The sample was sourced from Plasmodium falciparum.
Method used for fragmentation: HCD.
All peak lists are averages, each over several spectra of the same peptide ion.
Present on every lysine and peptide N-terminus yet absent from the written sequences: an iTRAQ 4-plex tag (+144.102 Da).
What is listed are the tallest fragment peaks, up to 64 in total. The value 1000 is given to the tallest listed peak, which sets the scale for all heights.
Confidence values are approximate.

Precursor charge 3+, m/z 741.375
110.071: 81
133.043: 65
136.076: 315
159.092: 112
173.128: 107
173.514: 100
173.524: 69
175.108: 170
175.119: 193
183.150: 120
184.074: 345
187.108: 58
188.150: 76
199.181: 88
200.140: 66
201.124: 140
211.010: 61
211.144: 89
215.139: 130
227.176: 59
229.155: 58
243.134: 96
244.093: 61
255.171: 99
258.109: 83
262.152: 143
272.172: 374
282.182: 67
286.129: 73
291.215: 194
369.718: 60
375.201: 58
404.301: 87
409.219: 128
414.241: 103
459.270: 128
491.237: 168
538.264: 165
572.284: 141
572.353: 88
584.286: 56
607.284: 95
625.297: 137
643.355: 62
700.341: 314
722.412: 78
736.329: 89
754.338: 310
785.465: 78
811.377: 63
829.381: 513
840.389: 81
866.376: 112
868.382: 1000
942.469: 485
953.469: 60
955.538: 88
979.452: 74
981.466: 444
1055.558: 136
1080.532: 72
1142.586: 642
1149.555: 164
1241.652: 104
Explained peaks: 175.119 -> y1; 262.152 -> y2; 409.219 -> y3; 572.284 -> y4; 700.341 -> y5; 829.381 -> y6; 942.469 -> y7; 1055.558 -> y8; 1142.586 -> y9; 1241.652 -> y10; 375.201 -> b2; 538.264 -> b3; 625.297 -> b4; 754.338 -> b5; 868.382 -> b6; 981.466 -> b7; 1080.532 -> b8; 811.377 -> y6-H2O; 607.284 -> b4-H2O; 736.329 -> b5-H2O; 1149.555 -> b9-H2O; 840.389 -> a6; 953.469 -> a7; 173.128 -> int(SL-CO); 187.108 -> int(VS); 199.181 -> int(LI-CO); 201.124 -> int(SL); 215.139 -> int(IE-CO); 227.176 -> int(LI); 243.134 -> int(IE); 244.093 -> int(EN); 258.109 -> int(EQ); 414.241 -> int(NLVS); 136.076 -> imm(Y)
Putative IDs:
#1 ETYSENLVSLIEQYFSR, probability 99%